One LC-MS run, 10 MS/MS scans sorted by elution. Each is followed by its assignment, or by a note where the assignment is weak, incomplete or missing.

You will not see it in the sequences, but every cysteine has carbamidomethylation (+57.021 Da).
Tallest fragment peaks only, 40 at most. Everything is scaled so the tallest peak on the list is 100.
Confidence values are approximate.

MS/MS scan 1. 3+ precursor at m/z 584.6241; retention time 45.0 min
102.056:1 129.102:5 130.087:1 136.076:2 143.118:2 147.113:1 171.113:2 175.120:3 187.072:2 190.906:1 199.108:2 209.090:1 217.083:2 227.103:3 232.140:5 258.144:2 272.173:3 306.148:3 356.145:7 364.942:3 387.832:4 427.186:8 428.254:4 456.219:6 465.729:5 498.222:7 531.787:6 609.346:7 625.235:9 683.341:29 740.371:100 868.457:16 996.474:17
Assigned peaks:
102.056 → immonium E
143.118 → a2
171.113 → b2
175.120 → y1
187.072 → internal-AD
199.108 → internal-TP
209.090 → internal-PE-H2O
217.083 → internal-DT
227.103 → internal-PE
232.140 → y2
258.144 → a3
356.145 → internal-PEE
427.186 → internal-PEEA
498.222 → internal-PEEAA
683.341 → y14 2+
740.371 → y8
868.457 → y9
Peptide: VADTPEEAAKPGPAADGR
Reliability: 0.90
Precursor error: +1.1 ppm
Protein match: Putative transmembrane protein (BN1205_021340, B6KDS6)
Observed mass: 1750.850 Da

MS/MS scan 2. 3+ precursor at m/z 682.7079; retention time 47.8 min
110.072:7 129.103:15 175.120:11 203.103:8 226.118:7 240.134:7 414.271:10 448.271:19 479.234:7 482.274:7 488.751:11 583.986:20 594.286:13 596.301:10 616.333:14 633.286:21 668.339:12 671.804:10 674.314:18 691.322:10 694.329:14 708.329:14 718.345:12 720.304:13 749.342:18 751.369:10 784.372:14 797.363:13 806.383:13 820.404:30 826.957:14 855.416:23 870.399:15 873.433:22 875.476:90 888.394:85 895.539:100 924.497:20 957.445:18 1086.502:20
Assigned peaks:
129.103 → y1-H2O
226.118 → internal-GAP
414.271 → y4
448.271 → y8 2+
482.274 → internal-PQQK
826.957 → y17 2+
875.476 → y18 2+
895.539 → y8
Peptide: AGAPPPSGSAVSTAPQQKPIGK
Reliability: 0.60
Also possible: other (confidence 0.40)
Observed mass: 2045.102 Da

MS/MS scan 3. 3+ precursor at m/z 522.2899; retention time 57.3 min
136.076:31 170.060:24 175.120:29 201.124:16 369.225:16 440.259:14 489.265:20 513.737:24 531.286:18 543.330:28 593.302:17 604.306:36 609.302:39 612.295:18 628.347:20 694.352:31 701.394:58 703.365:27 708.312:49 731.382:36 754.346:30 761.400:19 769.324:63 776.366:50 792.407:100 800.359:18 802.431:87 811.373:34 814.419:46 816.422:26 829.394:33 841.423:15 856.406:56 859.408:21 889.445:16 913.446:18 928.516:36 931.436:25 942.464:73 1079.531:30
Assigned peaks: none made
Peptide: no reliable match
Observed mass: 1563.848 Da

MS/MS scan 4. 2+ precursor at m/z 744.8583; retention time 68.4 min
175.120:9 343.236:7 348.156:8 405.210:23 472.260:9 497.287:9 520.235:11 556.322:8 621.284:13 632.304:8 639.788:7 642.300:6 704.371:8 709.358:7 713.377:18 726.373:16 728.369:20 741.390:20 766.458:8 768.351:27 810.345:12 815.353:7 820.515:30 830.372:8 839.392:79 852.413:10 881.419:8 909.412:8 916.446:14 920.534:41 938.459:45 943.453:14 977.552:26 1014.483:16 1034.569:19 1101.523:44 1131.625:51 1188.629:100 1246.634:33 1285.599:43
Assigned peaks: none made
Peptide: not identified
Observed mass: 1487.702 Da

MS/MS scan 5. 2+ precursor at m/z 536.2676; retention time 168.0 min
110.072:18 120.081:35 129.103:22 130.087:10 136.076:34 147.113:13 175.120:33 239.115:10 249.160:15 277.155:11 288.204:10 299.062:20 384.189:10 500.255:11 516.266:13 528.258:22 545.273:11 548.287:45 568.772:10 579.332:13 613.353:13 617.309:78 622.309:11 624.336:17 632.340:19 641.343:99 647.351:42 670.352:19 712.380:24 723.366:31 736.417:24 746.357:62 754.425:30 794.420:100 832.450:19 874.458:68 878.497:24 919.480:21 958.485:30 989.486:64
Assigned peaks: none made
Peptide: unknown
Observed mass: 1070.521 Da

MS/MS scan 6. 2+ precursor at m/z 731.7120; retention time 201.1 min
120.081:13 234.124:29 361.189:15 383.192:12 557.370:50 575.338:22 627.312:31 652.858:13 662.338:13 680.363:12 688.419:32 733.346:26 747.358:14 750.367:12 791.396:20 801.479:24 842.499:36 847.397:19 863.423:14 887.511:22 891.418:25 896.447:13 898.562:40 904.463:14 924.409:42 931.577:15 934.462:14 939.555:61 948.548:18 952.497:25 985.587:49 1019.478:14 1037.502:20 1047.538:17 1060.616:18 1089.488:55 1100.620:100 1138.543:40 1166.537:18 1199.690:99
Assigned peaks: none made
Peptide: not identified
Observed mass: 1461.409 Da
Seems to contain ions of: NFVDSPIIVDITK/2 at m/z 730.91, with b3 361.189, y5 575.338, y6 688.419, y8 898.562, y9 985.587, y10 1100.620, y11 1199.690

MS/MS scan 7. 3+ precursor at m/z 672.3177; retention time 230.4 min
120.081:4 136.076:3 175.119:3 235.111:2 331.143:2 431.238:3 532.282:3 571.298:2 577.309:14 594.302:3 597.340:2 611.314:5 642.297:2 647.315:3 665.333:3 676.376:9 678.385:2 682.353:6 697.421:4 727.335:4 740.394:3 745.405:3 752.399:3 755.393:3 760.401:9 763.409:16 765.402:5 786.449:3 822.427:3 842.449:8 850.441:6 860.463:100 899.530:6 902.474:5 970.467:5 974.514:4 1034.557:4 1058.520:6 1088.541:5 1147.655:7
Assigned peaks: none made
Peptide: no reliable match
Observed mass: 2013.931 Da

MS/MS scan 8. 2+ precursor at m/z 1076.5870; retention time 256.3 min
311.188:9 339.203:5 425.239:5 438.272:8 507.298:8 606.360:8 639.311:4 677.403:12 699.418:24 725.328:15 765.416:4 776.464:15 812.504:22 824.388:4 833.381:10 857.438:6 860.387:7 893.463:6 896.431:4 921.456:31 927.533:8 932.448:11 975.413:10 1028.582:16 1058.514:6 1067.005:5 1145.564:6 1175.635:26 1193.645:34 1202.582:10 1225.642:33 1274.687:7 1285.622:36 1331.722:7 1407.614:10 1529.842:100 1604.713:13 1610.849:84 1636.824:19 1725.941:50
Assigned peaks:
425.239 → b4-H2O
833.381 → y7
932.448 → y8
1610.849 → y14
Peptide: DLLTVPLQQLVVGESQQER
Reliability: 0.60
Also possible: other (confidence 0.40)
Observed mass: 2151.159 Da
Looks chimeric with: VAPAPAAVVPPTGPGM[Oxidation]APVPTGVFTDIPISNIR/3 at m/z 1075.92, with b4 339.203, b8 677.403, y6 699.418, b9 776.464, y7 812.504, y10 1175.635, y14 1529.842

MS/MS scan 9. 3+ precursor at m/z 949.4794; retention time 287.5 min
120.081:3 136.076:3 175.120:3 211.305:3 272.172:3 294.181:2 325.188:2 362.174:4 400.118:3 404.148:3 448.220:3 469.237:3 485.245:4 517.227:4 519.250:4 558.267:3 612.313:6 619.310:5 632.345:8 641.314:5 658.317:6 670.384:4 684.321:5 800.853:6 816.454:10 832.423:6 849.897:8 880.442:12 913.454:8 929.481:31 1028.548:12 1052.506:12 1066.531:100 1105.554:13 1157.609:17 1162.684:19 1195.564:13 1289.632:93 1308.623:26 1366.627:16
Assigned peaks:
120.081 → immonium F
175.120 → y1
325.188 → b3
448.220 → y4
519.250 → y5
612.313 → internal-PPGFNV
632.345 → y6
816.454 → y8
1105.554 → y11
1289.632 → y13
Peptide: NLPPGFNVFGLVQSSPSSSDALLASGER
Reliability: 0.90
Precursor error: -2.9 ppm
Protein match: Uncharacterized protein (TGRH88_049830, A0A7J6JYP0)
Observed mass: 2845.416 Da

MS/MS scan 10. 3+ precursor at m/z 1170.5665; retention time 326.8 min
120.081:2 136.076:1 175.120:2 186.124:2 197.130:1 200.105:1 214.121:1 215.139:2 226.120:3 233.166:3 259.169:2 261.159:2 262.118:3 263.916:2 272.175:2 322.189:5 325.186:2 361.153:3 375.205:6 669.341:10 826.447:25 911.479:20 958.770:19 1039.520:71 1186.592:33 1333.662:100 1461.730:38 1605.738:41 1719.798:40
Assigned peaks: none made
Peptide: not identified
Observed mass: 3508.678 Da

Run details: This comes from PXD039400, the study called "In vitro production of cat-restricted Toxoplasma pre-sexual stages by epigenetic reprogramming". Organisms in this study: Homo sapiens and Toxoplasma gondii RH. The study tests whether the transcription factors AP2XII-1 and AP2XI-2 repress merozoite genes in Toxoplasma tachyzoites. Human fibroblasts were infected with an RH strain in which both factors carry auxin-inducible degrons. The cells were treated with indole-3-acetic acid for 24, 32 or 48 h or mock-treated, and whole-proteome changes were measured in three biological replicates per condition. Recorded for this sample: strain: RH AP2XII-1 mAID / AP2XI-2 mAID; material: infected human foreskin fibroblast cells; genotype: AP2XII-1 and AP2XI-2 conditional double knockdown (auxin-inducible degron); treatment: indole-3-acetic acid (AP2 depletion); time: 48 h; medium: DMEM with 10% fetal bovine serum. Digestion enzyme: trypsin. Run on Q Exactive HF.